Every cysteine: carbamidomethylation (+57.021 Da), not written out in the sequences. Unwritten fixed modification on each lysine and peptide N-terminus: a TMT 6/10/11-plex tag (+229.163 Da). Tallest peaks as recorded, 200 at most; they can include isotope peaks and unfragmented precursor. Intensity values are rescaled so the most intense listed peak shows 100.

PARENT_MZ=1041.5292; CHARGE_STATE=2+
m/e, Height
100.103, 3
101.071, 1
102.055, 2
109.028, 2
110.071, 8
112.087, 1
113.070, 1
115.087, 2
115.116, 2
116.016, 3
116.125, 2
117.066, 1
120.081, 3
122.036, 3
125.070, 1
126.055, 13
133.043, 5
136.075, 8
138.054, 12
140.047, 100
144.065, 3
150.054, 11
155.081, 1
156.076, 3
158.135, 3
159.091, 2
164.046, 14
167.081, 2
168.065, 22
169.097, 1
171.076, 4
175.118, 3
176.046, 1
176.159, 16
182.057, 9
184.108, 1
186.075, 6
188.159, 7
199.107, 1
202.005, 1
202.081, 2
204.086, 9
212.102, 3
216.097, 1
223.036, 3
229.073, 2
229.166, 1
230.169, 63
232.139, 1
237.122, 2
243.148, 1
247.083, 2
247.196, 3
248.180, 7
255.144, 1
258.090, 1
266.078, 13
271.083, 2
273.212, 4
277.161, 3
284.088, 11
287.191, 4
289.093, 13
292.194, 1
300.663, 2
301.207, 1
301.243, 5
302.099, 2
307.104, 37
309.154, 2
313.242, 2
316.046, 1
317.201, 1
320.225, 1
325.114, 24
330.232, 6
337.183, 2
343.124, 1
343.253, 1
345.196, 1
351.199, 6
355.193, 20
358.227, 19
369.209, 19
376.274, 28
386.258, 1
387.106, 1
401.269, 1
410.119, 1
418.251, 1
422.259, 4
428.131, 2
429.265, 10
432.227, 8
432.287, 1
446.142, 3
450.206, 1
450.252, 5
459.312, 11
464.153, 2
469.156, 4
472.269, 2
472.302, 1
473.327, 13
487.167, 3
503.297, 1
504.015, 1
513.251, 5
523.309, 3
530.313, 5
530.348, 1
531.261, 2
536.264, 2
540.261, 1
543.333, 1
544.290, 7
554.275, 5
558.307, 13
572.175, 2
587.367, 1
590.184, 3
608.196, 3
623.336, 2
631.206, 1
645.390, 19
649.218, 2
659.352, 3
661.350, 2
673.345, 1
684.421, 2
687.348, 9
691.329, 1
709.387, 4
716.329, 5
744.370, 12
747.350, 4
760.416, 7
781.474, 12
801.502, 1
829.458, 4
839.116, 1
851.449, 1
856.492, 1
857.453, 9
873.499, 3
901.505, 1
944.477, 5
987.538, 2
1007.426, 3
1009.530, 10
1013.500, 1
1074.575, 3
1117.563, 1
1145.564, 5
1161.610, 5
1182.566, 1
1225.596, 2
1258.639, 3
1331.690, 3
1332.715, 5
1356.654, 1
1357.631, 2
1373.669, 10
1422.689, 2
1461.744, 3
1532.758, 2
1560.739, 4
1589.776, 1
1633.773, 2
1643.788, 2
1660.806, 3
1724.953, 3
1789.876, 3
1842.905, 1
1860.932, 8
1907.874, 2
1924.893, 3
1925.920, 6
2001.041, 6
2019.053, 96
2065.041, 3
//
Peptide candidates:
  QAEEGISSNIDWM(ox)K (prob. 0.99)
PTMs: oxidation on M13 | Share of listed intensity explained: 26% | Backbone bonds with an ion: 12 of 13 | Protein: Aminopeptidase (NEMVEDRAFT_v1g102784, A7S394) | Location: 834-847 | Stretches of unproven order: S8-N9
Ions assigned: 101.071: Q immonium; 102.055: E immonium; 159.091: W immonium; 230.169: tag ion; 330.232: a1+; 358.227: b1+; 376.274: y1+; 401.269: a2+; 429.265: b2+; 459.312: y2-CH4SO+; 523.309: y2+; 530.313: a3+; 558.307: b3+; 645.390: y3-CH4SO+; 659.352: a4+; 687.348: b4+; 709.387: y3+; 744.370: b5+; 760.416: y4-CH4SO+; 829.458: a6+; 857.453: b6+; 873.499: y5-CH4SO+; 944.477: b7+; 987.538: y6-CH4SO+; 1009.530: precursor-CH4SO++; 1013.500: b8-H2O+; 1074.575: y7-CH4SO+; 1117.563: a9+; 1145.564: b9+; 1161.610: y8-CH4SO+; 1225.596: y8+; 1258.639: b10+; 1356.654: b11-NH3+; 1373.669: b11+

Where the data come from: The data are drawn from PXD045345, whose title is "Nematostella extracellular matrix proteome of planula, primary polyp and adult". Taxon: Nematostella vectensis. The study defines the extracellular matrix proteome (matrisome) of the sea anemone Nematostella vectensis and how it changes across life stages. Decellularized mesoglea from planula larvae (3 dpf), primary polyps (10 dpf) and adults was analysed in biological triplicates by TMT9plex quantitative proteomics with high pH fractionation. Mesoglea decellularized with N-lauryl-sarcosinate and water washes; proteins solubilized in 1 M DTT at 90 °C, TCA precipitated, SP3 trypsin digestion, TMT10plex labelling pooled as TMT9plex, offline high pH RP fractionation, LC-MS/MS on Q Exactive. Peptides were produced with trypsin as the protease. MS/MS acquired on Q Exactive.